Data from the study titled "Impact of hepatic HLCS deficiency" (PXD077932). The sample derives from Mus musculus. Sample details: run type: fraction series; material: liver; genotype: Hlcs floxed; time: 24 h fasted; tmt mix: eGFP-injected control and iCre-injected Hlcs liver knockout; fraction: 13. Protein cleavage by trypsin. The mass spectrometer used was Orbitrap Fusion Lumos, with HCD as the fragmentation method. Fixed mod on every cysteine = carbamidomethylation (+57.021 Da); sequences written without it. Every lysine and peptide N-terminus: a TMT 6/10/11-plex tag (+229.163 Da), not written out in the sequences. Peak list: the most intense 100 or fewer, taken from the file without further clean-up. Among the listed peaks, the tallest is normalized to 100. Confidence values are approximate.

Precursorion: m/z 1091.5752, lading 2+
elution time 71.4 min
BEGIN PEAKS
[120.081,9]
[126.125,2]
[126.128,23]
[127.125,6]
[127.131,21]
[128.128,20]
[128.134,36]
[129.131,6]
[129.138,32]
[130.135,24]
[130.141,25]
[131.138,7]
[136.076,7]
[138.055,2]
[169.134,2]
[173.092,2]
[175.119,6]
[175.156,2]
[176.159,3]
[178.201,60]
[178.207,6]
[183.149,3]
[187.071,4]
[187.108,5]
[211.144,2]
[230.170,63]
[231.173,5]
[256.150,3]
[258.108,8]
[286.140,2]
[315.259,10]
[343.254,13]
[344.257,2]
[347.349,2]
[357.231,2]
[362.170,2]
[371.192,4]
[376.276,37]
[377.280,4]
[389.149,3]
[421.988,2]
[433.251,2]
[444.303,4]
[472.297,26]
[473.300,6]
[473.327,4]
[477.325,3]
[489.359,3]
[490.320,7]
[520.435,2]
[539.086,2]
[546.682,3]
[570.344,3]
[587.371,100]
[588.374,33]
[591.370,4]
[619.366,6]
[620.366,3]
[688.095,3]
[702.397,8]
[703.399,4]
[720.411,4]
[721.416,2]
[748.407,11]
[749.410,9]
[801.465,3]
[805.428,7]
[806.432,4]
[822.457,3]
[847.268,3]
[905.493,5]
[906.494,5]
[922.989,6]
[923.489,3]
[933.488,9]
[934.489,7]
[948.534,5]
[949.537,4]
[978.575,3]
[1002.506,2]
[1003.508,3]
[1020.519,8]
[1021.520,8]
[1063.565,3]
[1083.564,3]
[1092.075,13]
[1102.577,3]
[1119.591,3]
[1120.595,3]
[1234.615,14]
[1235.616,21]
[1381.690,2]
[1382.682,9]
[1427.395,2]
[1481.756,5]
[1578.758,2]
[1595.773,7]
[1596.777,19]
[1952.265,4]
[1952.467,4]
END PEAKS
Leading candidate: IEFEGQSVDFVDPNK (0.99)
Precursor error: -0.0 ppm | Share of listed intensity explained: 76% | Bonds covered: 14 of 14 | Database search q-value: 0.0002 | Protein's organism: Mus musculus | Measured neutral mass: 2181.136 Da
Fragment matches: 587.371 is y3+, 230.170 is cleaved tag, 376.276 is y1+, 128.134 is reporter, 588.374 is y3+ iso1, 129.138 is reporter, 472.297 is b2+, 130.141 is reporter, 130.135 is reporter, 126.128 is reporter, 127.131 is reporter, 1235.616 is b9+ iso1, 128.128 is reporter, 1234.615 is b9+, 343.254 is b1+, 748.407 is b4+, 315.259 is a1+, 933.488 is b6+, 120.081 is Imm-F, 749.410 is b4+ iso1, 702.397 is y4+, 1021.520 is b7+ iso1, 1020.519 is b7+, 805.428 is b5+, 934.489 is b6+ iso1, 131.138 is reporter, 1595.773 is b12+, 490.320 is y2+, 127.125 is reporter, 473.300 is b2+ iso1, 619.366 is b3+, 129.131 is reporter, 905.493 is a6+, 187.108 is int SV, 231.173 is cleaved tag iso1, 948.534 is y6+, 906.494 is a6+ iso1, 703.399 is y4+ iso1, 720.411 is a4+, 806.432 is b5+ iso1, 444.303 is a2+, 187.071 is int EG, 949.537 is y6+ iso1, 591.370 is a3+, 377.280 is y1+ iso1, 1119.591 is b8+, 620.366 is b3+ iso1, 570.344 is y3-NH3+, 1063.565 is y7+, 1120.595 is b8+ iso1, 801.465 is y5+, 1578.758 is b12-NH3+, 344.257 is b1+ iso1, 1381.690 is b10+, 362.170 is int VDF, 721.416 is a4+ iso1, 1002.506 is b7-H2O+, 126.125 is reporter